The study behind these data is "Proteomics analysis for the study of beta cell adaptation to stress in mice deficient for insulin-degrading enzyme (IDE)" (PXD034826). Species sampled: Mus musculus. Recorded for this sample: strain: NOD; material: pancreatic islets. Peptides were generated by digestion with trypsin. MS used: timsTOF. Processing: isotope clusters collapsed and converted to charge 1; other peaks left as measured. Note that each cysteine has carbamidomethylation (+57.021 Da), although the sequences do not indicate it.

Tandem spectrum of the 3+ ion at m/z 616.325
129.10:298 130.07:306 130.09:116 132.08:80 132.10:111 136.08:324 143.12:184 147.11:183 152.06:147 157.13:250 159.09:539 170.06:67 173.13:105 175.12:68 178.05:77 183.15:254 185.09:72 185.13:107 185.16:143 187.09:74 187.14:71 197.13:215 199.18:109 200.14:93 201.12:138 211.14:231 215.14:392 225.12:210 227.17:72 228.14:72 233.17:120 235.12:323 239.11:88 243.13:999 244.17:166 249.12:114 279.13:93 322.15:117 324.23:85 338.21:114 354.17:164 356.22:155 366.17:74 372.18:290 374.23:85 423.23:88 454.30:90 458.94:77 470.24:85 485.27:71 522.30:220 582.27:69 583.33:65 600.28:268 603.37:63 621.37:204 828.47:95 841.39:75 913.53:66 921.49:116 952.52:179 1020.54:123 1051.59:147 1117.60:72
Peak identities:
mz,ion
136.08,imm Y
159.09,imm W
239.11,b2
279.13,y2
322.15,int PHS
366.17,y3
423.23,b4
522.30,b5
582.27,y5-H2O
600.28,y5
603.37,b6-H2O
621.37,b6
921.49,b9
Putative peptide: HTIAVVWGGVNIPHSPY
Estimated confidence: 0.99
Mods: none
Chemical formula: C87H127N23O22
Bond coverage: 8 of 16
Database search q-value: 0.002
Protein's organism: Mus musculus
Specificity: one end was not made by the enzyme